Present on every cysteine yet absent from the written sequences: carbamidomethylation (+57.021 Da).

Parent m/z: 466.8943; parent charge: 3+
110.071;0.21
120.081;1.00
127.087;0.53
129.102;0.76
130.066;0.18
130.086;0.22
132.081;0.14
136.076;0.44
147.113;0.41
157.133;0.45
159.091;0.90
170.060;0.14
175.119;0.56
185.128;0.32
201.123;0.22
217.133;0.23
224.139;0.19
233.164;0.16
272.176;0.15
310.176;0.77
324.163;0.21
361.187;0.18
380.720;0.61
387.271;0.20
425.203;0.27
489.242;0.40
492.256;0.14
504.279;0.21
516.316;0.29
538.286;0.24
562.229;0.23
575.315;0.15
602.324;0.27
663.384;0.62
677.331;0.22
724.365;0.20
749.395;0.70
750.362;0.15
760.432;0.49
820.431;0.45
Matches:
1) GTKDCIWIDYK - 99%
Mods: only the fixed ones | Theoretical neutral mass: 1397.6649 Da | Order not fixed by the main ion series: G1-C5
Marked peaks:
110.071;0.21 [unknown]
120.081;1.00 [unknown]
127.087;0.53 [unknown]
129.102;0.76 [y1-H2O]
130.066;0.18 [unknown]
130.086;0.22 [y1-NH3]
132.081;0.14 [unknown]
136.076;0.44 [imm. Y]
147.113;0.41 [y1]
157.133;0.45 [unknown]
159.091;0.90 [imm. W]
170.060;0.14 [unknown]
175.119;0.56 [unknown]
185.128;0.32 [unknown]
201.123;0.22 [unknown]
217.133;0.23 [unknown]
224.139;0.19 [unknown]
233.164;0.16 [unknown]
272.176;0.15 [unknown]
310.176;0.77 [y2]
324.163;0.21 [unknown]
361.187;0.18 [unknown]
380.720;0.61 [unknown]
387.271;0.20 [unknown]
425.203;0.27 [y3]
489.242;0.40 [unknown]
492.256;0.14 [unknown]
504.279;0.21 [unknown]
516.316;0.29 [unknown]
538.286;0.24 [y4]
562.229;0.23 [b5]
575.315;0.15 [unknown]
602.324;0.27 [unknown]
663.384;0.62 [unknown]
677.331;0.22 [unknown]
724.365;0.20 [y5]
749.395;0.70 [unknown]
750.362;0.15 [unknown]
760.432;0.49 [unknown]
820.431;0.45 [y6-NH3]

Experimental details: The sample material stems from Dreissena polymorpha. The digesting enzyme was trypsin. Analysis was carried out on Q Exactive.